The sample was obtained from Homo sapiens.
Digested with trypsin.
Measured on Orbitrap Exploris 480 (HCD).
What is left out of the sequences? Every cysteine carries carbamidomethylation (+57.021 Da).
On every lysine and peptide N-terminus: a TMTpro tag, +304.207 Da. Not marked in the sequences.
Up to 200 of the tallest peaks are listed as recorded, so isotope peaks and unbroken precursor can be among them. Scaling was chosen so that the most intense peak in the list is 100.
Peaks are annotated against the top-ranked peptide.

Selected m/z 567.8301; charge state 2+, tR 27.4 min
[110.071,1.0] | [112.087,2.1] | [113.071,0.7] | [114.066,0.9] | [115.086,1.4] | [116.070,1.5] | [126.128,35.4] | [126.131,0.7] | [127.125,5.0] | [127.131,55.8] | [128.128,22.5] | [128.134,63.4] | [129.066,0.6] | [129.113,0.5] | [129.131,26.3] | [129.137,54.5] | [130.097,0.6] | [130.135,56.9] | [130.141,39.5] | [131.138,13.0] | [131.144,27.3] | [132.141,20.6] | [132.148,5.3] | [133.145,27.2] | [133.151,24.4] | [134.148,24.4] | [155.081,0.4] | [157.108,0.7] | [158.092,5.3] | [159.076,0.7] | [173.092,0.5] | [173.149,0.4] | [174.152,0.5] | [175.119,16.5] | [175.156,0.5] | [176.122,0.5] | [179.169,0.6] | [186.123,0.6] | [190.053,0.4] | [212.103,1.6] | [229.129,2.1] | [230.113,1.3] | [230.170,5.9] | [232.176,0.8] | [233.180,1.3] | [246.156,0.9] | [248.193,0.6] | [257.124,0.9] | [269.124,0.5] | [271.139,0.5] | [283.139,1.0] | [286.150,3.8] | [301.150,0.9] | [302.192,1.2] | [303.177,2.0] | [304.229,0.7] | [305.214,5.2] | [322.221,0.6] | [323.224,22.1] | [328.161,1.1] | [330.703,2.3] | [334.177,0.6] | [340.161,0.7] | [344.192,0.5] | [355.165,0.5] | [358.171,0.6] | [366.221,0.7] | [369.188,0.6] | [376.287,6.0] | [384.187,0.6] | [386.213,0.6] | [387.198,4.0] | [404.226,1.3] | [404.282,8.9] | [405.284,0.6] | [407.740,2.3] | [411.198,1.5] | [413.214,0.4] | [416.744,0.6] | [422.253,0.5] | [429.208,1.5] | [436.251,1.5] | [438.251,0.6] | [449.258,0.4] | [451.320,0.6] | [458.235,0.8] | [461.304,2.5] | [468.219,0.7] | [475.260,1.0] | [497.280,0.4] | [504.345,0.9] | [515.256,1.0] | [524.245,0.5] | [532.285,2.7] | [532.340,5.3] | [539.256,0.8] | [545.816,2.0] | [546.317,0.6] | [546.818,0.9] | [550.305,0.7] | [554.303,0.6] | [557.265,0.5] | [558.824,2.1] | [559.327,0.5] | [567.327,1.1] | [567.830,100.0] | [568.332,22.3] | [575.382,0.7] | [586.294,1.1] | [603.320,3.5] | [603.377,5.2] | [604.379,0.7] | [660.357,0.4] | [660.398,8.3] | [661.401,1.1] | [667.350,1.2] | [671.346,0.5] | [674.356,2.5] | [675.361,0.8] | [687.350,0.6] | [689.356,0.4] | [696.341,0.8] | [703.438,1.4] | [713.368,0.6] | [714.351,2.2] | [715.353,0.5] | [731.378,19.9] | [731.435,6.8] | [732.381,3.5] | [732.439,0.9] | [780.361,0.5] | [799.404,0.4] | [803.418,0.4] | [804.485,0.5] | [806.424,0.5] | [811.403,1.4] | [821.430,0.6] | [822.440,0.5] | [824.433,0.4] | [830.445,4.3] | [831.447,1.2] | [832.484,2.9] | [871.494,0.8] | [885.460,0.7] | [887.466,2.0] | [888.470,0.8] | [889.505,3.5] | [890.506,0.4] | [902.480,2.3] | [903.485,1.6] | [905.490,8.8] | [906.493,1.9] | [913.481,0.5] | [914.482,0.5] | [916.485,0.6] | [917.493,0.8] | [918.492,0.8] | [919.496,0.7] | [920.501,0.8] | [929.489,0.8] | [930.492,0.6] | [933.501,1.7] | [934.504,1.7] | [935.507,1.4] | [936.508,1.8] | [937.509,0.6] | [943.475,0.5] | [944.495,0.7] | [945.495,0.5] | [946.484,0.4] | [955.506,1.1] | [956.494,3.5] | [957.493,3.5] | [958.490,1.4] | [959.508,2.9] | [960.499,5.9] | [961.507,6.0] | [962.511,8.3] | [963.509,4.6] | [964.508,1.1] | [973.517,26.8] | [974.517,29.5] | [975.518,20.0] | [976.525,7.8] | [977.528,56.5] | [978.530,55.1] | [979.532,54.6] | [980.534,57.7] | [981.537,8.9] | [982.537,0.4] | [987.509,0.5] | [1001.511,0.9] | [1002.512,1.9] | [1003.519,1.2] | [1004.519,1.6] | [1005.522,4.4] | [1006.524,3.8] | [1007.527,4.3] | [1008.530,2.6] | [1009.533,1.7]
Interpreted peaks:
* 175.119 = y1 +R
* 246.156 = y2 +A
* 303.177 = y3 +G
* 404.226 = y4 +T
* 475.260 = y5 +A
* 532.285 = y6 +G
* 603.320 = y7 +A
* 674.356 = y8 +A
* 731.378 = y9 +G
* 404.282 = b1 +V
* 461.304 = b2 +G
* 532.340 = b3 +A
* 603.377 = b4 +A
* 660.398 = b5 +G
* 731.435 = b6 +A
* 832.484 = b7 +T
* 889.505 = b8 +G
* 157.108 = y1-H2O
* 158.092 = y1-NH3
* 229.129 = y2-NH3
* 286.150 = y3-NH3
* 386.213 = y4-H2O
* 387.198 = y4-NH3
* 458.235 = y5-NH3
* 515.256 = y6-NH3
* 586.294 = y7-NH3
* 713.368 = y9-H2O
* 714.351 = y9-NH3
* 871.494 = b8-H2O
* 376.287 = a1
* 504.345 = a3
* 575.382 = a4
* 703.438 = a6
* 804.485 = a7
* 558.824 = precursor-H2O(2+)
* 567.830 = precursor(2+)
* 212.103 = int GAT-H2O
* 230.113 = int GAT
* 257.124 = int GAAG
* 271.139 = int AAGA
* 301.150 = int AGAT
* 112.087 = imm(R-NH3)
* 129.113 = imm(R)
* 305.214 = whole tag
* 126.128 = reporter ion
* 126.131 = reporter ion
* 127.125 = reporter ion
* 127.131 = reporter ion
* 128.128 = reporter ion
* 128.134 = reporter ion
* 129.131 = reporter ion
* 129.137 = reporter ion
* 130.135 = reporter ion
* 130.141 = reporter ion
* 131.138 = reporter ion
* 131.144 = reporter ion
* 132.141 = reporter ion
* 132.148 = reporter ion
* 133.145 = reporter ion
* 133.151 = reporter ion
* 134.148 = reporter ion
* 176.122 = y1 isotope
* 405.284 = b1 isotope
* 559.327 = precursor-H2O(2+) isotope
* 568.332 = precursor(2+) isotope
* 604.379 = b4 isotope
* 661.401 = b5 isotope
* 675.361 = y8 isotope
* 715.353 = y9-NH3 isotope
* 732.381 = y9 isotope
* 732.439 = b6 isotope
* 890.506 = b8 isotope
Proposed sequence: VGAAGATGAR, probability 0.99
Theoretical neutral mass: 1133.6478 Da | Precursor error: -1.9 ppm | Matched intensity: 61% | Backbone bonds with an ion: 9 of 9 | Source protein: Collagen alpha-2(I) chain (COL1A2, P08123) | Residues: 333-342 | Protein's organism: Homo sapiens | Order not fixed by the main ion series: none